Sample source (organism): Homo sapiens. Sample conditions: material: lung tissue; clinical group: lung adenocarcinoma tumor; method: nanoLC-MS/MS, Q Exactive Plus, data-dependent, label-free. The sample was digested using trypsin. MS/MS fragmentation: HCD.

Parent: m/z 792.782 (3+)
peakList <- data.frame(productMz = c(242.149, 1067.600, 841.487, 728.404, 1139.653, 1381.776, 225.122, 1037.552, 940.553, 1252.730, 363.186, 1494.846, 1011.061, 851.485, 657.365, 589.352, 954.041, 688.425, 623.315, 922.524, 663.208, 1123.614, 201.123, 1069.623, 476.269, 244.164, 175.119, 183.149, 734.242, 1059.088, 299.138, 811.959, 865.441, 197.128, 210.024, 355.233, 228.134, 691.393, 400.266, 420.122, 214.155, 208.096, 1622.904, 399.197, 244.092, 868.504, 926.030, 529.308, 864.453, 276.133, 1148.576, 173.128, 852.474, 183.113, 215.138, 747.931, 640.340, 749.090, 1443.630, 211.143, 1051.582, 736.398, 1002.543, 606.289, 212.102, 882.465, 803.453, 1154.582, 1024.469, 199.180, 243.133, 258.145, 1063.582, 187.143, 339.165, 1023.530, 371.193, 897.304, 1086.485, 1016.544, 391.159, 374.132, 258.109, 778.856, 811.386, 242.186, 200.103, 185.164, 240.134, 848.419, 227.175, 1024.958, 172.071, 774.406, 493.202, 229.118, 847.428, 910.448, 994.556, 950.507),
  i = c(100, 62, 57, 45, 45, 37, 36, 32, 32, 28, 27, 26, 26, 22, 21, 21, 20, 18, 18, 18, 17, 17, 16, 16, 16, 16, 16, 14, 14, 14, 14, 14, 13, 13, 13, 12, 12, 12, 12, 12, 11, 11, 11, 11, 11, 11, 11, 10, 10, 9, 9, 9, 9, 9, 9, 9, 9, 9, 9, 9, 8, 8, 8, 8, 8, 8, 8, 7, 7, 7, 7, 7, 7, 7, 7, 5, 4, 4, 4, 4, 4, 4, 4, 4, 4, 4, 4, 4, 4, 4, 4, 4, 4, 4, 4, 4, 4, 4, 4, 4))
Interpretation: LQLNGNLQLELAQVLAQERPK as its M+1 isotope (good, 90%)
Mods: none; Formula: C104H179N31O32; Calculated mass: 2374.3332 Da; Explained intensity: 59%; Backbone bonds with an ion: 16 of 20; Protein's organism: Homo sapiens
Peaks accounted for:
244.164,y2 +PK
400.266,y3 +R
529.308,y4 +E
657.365,y5 +Q
728.404,y6 +A
841.487,y7 +L
940.553,y8 +V
1139.653,y10 +AQ
1252.730,y11 +L
1381.776,y12 +E
691.393,y12++
1494.846,y13 +L
747.931,y13++
1622.904,y14 +Q
811.959,y14++
868.504,y15++ +L
954.041,y17++ +GN
1011.061,y18++ +N
1067.600,y19++ +L
242.149,b2 +LQ
355.233,b3 +L
640.340,b6 +NGN
994.556,b9 +LQL
1123.614,b10 +E
1051.582,y9-NH3
803.453,y14-NH3++
1002.543,y18-NH3++
1059.088,y19-NH3++
225.122,b2-NH3
623.315,b6-NH3
736.398,b7-NH3
864.453,b8-NH3
214.155,a2
172.071,int. NG
200.103,int. AQ
215.138,int. LE-CO
228.134,int. LN
243.133,int. LE
258.109,int. QE
371.193,int. QLE
399.197,int. LNGN